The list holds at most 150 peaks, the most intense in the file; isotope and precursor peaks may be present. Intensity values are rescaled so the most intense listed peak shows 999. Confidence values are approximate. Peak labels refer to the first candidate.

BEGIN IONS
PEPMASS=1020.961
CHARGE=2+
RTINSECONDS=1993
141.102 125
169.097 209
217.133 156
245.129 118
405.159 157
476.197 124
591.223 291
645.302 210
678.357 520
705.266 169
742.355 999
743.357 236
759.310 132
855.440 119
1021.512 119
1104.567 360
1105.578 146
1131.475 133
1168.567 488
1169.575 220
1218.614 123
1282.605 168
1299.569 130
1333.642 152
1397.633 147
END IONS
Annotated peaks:
645.302 y5
742.355 y6
855.440 y7
1168.567 y10
1282.605 y11
1397.633 y12
169.097 b2
759.310 b7
1299.569 b12
678.357 y6-CH4SO
1104.567 y10-CH4SO
1218.614 y11-CH4SO
1333.642 y12-CH4SO
141.102 a2
217.133 internal PF-CO
245.129 internal PF
405.159 internal PFC(cam)
476.197 internal APFC(cam)
591.223 internal PFC(cam)AD
705.266 internal PFC(cam)ADN
743.357 y6 isotope
1105.578 y10-CH4SO isotope
1169.575 y10 isotope
Sequences that fit:
* PAPFC(cam)ADNPSELPPPM(ox)ER [0.90]
Mods: carbamidomethylation on C5 and oxidation on M16
Calculated monoisotopic mass: 2039.9081 Da
Intensity explained: 96%
From protein: Segment polarity protein dishevelled homolog DVL-3 (DVL3, Q92997)
Residues: 88-105
Measured neutral mass: 2039.907 Da
Stretches of unproven order: P1-A2, P3-A6, P9-E11, P14-R18

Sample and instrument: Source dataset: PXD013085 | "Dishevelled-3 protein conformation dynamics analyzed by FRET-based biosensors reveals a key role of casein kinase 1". Sampled organism(s): Homo sapiens. Conditions of this sample: strain: HEK293; material: immunoprecipitated FLAG-DVL3 gel band from cells; genotype: FLAG-DVL3 overexpression; extract: in-gel trypsin/chymotrypsin digest, unenriched; method: nanoLC-MS/MS DDA HCD, 65 min gradient. The digestion used trypsin. The method of fragmentation was HCD.